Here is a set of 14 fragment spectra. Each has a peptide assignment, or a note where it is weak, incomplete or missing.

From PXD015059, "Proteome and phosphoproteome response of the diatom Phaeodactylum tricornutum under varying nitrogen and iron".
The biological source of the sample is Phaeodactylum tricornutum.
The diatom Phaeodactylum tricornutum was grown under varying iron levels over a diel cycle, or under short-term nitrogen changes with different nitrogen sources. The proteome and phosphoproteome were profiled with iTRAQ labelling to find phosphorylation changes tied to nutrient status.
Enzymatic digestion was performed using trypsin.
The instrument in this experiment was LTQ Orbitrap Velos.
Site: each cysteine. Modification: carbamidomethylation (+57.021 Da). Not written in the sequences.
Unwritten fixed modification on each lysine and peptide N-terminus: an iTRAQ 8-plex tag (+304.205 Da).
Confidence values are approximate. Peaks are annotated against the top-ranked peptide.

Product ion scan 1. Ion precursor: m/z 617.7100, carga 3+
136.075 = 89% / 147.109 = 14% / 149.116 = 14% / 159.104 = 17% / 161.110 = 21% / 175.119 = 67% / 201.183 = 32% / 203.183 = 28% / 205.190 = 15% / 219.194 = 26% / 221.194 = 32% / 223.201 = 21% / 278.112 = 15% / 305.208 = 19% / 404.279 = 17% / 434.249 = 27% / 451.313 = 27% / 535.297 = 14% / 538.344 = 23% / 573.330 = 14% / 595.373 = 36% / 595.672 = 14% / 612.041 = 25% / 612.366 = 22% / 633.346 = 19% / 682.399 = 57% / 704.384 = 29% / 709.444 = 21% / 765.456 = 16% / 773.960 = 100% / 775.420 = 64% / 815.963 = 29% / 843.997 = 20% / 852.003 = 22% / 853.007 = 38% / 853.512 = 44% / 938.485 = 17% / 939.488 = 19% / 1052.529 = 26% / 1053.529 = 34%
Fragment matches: {"y(1)": 175.119, "y(6)++": 538.344, "y(9)++": 709.444, "b(1)": 434.249, "b(2)": 535.297, "b(8)-NH3++": 773.960, "precursor-NH3+++": 612.041, "intact tag": 305.208}
Rank 1: ETLQQNKILR
Match probability: 30%
Observed mass: 1850.108 Da

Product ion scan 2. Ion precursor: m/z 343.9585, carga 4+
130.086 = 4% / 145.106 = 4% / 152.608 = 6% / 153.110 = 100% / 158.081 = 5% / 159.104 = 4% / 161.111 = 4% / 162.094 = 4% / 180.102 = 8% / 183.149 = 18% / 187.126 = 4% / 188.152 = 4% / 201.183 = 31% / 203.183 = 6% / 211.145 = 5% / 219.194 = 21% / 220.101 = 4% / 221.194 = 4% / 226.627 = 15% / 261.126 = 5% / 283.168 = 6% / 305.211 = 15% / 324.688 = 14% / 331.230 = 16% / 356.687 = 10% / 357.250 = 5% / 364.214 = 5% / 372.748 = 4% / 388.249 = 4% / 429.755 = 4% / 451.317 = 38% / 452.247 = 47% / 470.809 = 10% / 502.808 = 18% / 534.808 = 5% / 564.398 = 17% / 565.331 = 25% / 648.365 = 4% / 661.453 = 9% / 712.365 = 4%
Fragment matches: {"y(1)": 451.317, "b(1)": 452.247, "b(2)": 565.331, "intact tag": 305.211}
Rank 1: M(ox)LGSRGK
Match probability: 30%
Observed mass: 1371.805 Da

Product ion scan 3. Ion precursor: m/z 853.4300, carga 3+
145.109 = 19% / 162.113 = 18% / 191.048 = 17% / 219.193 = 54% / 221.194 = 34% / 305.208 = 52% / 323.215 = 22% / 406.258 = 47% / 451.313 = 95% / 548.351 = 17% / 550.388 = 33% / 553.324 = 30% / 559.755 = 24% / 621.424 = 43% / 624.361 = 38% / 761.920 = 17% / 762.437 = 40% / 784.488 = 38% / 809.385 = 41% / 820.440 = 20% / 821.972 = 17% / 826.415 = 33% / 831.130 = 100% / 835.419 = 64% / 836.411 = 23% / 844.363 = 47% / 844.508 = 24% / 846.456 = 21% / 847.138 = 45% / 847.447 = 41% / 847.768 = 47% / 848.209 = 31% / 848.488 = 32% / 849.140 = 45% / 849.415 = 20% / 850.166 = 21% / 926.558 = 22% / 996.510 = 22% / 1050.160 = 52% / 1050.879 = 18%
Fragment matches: none made
Rank 1: not identified
Observed mass: 2557.268 Da

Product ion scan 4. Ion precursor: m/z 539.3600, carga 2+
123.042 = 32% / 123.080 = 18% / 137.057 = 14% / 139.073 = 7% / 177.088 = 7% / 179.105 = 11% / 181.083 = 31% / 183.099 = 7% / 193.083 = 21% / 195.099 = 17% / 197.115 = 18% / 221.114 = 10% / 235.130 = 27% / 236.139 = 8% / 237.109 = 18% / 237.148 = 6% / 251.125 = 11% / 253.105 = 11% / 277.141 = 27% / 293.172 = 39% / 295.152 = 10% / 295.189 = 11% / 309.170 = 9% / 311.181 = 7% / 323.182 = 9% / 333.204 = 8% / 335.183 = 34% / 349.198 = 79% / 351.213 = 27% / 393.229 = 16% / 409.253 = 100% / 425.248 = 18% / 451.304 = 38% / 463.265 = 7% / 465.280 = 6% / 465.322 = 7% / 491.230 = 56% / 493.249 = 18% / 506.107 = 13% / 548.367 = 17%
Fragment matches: none made
Rank 1: no confident match
Observed mass: 1076.705 Da

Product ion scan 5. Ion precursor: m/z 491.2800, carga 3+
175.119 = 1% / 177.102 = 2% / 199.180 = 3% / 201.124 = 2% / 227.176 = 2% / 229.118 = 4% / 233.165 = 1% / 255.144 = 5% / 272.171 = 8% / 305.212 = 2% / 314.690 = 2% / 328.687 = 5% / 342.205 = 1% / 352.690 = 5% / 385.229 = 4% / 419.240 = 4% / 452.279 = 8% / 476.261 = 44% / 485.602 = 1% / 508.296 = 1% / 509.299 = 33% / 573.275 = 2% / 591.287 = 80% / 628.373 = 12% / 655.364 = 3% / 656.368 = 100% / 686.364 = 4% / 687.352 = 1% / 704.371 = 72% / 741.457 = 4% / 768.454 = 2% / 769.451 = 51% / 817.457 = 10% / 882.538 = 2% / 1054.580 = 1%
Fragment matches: none made
Rank 1: not identified
Observed mass: 1470.818 Da

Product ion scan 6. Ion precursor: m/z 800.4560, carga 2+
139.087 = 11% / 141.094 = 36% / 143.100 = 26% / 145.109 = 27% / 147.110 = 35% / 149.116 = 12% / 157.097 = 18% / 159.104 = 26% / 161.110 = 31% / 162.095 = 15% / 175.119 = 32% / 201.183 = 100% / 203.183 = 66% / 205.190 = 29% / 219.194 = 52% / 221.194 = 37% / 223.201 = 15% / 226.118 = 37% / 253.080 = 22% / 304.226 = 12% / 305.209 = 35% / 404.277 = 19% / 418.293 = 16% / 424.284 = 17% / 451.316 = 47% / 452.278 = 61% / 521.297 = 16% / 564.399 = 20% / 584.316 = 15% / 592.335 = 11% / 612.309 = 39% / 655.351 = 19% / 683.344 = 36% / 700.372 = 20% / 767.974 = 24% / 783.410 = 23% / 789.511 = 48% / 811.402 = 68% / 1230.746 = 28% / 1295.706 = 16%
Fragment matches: {"y(1)": 451.316, "y(2)": 564.399, "y(4)": 789.511, "b(1)": 452.278, "b(2)": 612.309, "b(3)": 683.344, "b(4)": 811.402, "a(1)": 424.284, "a(2)": 584.316, "a(3)": 655.351, "a(4)": 783.410, "intact tag": 305.209}
Rank 1: FCAQPQLK
Match probability: 90%
Elemental formula: C58[13C]14H118N18[15N]2O18S
Calculated mass: 1598.9064 Da
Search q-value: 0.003
Source protein: Glutathione S-transferase (PTTT1_LOCUS40471, A0A8J9XAF6)
Position in protein: 210-217
Observed mass: 1598.897 Da

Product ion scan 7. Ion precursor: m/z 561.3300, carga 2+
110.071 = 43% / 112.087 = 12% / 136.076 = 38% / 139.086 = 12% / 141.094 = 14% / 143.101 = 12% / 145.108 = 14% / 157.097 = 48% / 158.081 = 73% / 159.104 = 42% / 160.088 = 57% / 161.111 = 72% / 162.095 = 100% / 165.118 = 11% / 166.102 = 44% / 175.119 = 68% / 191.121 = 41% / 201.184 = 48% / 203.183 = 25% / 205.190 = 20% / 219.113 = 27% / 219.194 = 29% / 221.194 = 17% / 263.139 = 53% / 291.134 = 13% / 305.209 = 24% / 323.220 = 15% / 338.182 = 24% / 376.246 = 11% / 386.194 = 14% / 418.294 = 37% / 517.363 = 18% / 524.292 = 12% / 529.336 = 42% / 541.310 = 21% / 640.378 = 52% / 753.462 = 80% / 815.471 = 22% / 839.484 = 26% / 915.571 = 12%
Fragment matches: {"y(1)": 175.119, "b(1)": 418.294, "b(2)": 517.363, "y(5)-CH4SO": 541.310, "y(6)-CH4SO": 640.378, "precursor-CH4SO++": 529.336, "immonium R-NH3": 112.087}
Rank 1: IVVSPM(ox)R
Match probability: 25%
Observed mass: 1120.645 Da

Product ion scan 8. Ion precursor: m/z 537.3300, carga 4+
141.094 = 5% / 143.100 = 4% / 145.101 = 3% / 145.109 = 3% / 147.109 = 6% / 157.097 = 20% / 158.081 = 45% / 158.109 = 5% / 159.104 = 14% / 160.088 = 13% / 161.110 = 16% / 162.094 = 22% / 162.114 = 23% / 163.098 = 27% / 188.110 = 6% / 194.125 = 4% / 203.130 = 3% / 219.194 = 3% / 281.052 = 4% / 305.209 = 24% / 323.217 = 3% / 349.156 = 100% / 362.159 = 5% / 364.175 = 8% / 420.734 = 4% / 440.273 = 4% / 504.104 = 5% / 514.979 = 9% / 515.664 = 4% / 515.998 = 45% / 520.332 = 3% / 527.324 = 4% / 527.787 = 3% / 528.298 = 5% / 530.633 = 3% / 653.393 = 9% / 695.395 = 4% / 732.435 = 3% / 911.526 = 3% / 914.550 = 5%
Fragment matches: none made
Rank 1: no reliable match
Observed mass: 2145.291 Da

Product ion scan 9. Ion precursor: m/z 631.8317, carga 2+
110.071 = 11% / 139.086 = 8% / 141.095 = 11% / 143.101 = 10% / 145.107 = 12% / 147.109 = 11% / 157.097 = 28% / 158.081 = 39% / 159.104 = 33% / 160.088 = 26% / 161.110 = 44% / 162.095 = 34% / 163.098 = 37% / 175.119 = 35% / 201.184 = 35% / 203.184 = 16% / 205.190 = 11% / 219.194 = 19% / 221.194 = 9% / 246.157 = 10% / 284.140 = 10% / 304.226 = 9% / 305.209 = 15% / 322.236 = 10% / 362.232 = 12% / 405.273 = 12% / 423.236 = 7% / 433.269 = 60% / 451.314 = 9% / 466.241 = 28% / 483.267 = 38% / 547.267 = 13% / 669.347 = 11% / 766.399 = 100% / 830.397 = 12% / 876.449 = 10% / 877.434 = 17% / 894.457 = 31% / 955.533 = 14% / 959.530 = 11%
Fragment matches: {"y(1)": 175.119, "y(2)": 246.157, "y(5)": 547.267, "y(7)": 830.397, "b(1)": 433.269, "y(5)-CH4SO": 483.267, "y(6)-CH4SO": 669.347, "y(7)-CH4SO": 766.399, "a(1)": 405.273}
Rank 1: QPWPGM(ox)AR
Match probability: 70%
Observed mass: 1261.649 Da

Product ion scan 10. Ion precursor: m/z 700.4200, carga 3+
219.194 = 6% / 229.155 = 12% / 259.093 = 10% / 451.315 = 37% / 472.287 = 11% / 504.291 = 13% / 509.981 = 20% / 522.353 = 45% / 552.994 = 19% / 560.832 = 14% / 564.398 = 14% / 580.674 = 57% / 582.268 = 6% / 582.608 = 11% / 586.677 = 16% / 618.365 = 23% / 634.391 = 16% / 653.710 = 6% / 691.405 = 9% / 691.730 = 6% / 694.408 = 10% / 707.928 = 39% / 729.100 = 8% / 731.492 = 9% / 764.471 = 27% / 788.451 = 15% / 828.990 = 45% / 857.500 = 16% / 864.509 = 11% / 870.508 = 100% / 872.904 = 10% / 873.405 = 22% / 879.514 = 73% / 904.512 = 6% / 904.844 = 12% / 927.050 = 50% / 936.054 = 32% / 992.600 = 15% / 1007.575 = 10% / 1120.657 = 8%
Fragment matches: {"y(2)": 229.155, "b(7)++": 634.391, "b(8)++": 707.928, "b(9)++": 764.471, "b(10)++": 828.990, "b(11)++": 879.514, "b(12)++": 936.054, "b(13)++": 992.600, "b(11)-H2O++": 870.508, "b(12)-H2O++": 927.050}
Rank 1: TKSSALAFLETLLP
Match probability: 90%
Elemental formula: C83[13C]14H163N21[15N]2O27
Calculated mass: 2098.2499 Da
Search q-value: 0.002
Source protein: Transcription factor CBF/NF-Y/archaeal histone domain-containing protein (PHATRDRAFT_47041, B7G291)
Position in protein: 193-206
Observed mass: 2098.238 Da

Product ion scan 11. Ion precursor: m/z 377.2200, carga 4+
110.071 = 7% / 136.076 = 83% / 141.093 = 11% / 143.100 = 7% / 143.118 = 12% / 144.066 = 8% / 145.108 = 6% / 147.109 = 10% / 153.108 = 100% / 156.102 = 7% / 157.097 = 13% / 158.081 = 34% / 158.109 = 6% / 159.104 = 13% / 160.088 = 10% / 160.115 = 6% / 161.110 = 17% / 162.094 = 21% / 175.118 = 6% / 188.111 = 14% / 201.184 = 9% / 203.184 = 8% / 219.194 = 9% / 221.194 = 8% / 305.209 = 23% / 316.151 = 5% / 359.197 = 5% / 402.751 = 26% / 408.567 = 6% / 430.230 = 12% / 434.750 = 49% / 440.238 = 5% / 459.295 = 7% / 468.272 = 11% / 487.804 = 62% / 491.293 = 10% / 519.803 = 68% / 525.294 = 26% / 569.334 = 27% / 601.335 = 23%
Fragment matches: {"y(1)": 175.118, "y(4)++": 434.750, "y(5)++": 491.293, "y(6)++": 519.803, "b(1)": 468.272, "b(2)": 525.294, "y(4)-CH4SO++": 402.751, "y(5)-CH4SO++": 459.295, "y(6)-CH4SO++": 487.804, "immonium Y": 136.076, "intact tag": 305.209}
Rank 1: YGINM(ox)KR
Match probability: 35%
Observed mass: 1504.851 Da

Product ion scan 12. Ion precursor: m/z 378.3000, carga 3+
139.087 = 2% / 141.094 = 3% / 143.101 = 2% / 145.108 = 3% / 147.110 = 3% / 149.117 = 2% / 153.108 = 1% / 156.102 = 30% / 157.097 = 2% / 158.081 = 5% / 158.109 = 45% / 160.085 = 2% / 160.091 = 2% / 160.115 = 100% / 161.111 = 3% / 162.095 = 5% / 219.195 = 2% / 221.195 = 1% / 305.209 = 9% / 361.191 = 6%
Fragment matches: none made
Rank 1: no reliable match
Observed mass: 1131.878 Da

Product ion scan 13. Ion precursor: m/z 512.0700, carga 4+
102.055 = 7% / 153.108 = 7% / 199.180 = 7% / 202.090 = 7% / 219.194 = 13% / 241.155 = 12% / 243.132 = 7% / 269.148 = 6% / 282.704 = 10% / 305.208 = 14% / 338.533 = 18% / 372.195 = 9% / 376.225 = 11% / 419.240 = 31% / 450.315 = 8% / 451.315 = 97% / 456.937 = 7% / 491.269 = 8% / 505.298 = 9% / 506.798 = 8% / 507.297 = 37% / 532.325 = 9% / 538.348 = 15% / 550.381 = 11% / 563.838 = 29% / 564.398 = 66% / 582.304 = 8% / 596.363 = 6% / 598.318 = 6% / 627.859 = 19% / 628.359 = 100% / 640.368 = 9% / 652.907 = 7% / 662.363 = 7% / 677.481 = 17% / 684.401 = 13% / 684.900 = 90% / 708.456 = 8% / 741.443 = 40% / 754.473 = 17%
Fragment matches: {"y(1)": 451.315, "y(2)": 564.398, "y(2)++": 282.704, "y(3)": 677.481, "b(3)++": 507.297, "b(4)++": 563.838, "b(5)++": 628.359, "b(6)++": 684.900, "b(7)++": 741.443, "internal-LE": 243.132, "immonium E": 102.055}
Rank 1: M(ox)EKLEIIIK
Match probability: 85%
Elemental formula: C72[13C]21H165N20[15N]3O24S
Calculated mass: 2044.2734 Da
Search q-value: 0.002
Source protein: Beta-adaptin appendage C-terminal subdomain domain-containing protein (PtAP1/2beta, B7S4C6)
Position in protein: 341-349
Observed mass: 2044.251 Da

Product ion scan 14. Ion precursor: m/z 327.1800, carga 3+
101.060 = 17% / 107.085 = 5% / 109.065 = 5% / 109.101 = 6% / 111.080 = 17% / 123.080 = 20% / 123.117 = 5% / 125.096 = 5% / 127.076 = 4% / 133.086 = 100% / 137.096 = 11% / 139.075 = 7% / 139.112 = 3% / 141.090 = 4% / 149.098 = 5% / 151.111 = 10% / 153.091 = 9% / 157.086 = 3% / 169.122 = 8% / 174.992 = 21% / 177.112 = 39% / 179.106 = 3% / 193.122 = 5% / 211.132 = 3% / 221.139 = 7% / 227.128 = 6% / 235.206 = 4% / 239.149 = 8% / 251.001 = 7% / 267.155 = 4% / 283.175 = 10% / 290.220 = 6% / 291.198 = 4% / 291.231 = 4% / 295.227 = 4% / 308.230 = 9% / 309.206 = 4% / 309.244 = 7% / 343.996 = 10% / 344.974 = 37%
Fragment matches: none made
Rank 1: no confident match
Observed mass: 978.518 Da